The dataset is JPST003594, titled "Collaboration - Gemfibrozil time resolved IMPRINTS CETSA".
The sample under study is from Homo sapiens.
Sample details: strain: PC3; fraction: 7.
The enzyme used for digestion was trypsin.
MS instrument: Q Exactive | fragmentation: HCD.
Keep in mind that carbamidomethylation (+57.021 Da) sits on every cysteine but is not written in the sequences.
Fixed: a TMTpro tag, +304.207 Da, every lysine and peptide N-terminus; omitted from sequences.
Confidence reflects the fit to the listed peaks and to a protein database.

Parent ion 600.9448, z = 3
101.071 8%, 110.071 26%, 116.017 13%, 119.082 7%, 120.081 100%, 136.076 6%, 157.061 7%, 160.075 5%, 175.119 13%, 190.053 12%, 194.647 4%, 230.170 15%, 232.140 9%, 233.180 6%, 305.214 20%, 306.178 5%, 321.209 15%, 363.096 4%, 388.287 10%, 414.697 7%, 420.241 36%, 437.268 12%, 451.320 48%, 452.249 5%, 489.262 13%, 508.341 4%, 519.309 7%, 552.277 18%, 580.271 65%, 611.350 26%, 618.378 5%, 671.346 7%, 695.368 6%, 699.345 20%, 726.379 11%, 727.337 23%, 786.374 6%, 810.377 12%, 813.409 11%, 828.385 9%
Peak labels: y1 +K (451.320), y2 +C (611.350), y2 2+ (306.178), y3 +N(deam) (726.379), y4 +S (813.409), b1 +D (420.241), b2 +C (580.271), b3 +F (727.337), b4 +T (828.385), b4-H2O (810.377), a2 (552.277), a3 (699.345), int CSN(deam) (363.096), imm(F) (120.081), intact tag (305.214)
Proposed peptide: DCFTCSN(deam)CK
Posterior probability: 99%
Precursor mass error: -0.7 ppm
Explained intensity: 64%
Cleavages seen: 8 of 8
Species: Homo sapiens
Neutral mass: 1799.813 Da
Residues the ladder does not order: none